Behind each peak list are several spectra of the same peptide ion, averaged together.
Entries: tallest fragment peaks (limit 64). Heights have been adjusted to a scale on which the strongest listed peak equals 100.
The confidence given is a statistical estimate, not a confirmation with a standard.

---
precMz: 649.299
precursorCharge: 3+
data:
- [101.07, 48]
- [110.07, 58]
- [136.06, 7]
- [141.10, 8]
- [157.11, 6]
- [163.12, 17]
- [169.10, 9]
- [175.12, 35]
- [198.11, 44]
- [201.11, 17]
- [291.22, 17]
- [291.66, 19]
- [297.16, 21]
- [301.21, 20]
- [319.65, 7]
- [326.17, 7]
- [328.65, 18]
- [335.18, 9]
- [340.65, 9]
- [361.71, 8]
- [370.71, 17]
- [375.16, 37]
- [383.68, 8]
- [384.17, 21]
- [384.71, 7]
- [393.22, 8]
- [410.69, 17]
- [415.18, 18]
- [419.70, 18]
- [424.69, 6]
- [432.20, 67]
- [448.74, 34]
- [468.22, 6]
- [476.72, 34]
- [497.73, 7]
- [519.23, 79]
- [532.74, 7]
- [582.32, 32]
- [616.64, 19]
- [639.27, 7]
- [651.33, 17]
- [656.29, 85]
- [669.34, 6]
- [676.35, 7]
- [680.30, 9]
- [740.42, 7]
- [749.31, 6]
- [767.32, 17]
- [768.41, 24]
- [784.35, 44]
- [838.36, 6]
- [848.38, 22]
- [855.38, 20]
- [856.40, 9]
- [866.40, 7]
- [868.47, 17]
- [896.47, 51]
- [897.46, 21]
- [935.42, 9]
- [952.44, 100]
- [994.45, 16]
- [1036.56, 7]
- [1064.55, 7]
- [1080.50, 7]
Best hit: [+144.1021]-RPS[+79.9663]DSVQPAQHSPC[+57.0215]R 0.99
Elemental formula: C73[13C]3H125N27[15N]O28PS; Intensity explained: 81%; Taxon: Mus musculus; Residues whose order the peaks leave open: P2-D4, P13-C14
Identified fragments: {"immonium Q": 101.07, "immonium H": 110.07, "internal PA-CO": 141.10, "y1-H2O": 157.11, "internal PA": 169.10, "y1": 175.12, "b4-H3PO4²⁺": 291.66, "internal QPA": 297.16, "b1": 301.21, "y5-H2O²⁺": 319.65, "y5²⁺": 328.65, "b5-H3PO4²⁺": 335.18, "b4²⁺": 340.65, "b5-H2O²⁺": 375.16, "y6-H2O²⁺": 383.68, "b5²⁺": 384.17, "b6-H3PO4²⁺": 384.71, "y3-NH3": 415.18, "b6-H2O²⁺": 424.69, "y3": 432.20, "b7-H3PO4²⁺": 448.74, "y8-NH3²⁺": 468.22, "y8²⁺": 476.72, "b7²⁺": 497.73, "y4": 519.23, "b4-H3PO4": 582.32, "parent-H3PO4³⁺": 616.64, "y5-NH3": 639.27, "y5": 656.29, "b5-H3PO4": 669.34, "b5-H2O": 749.31, "b5": 767.32, "b6-H3PO4": 768.41, "y6": 784.35, "y7-NH3": 838.36, "b6-H2O": 848.38, "y7": 855.38, "y7 isotope": 856.40, "b7-H3PO4": 896.47, "b7-H3PO4 isotope": 897.46, "y8-NH3": 935.42, "y8": 952.44, "b7": 994.45, "b9-H3PO4": 1064.55, "y9": 1080.50}

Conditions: Taxon: Mus musculus. Acquired with HCD fragmentation.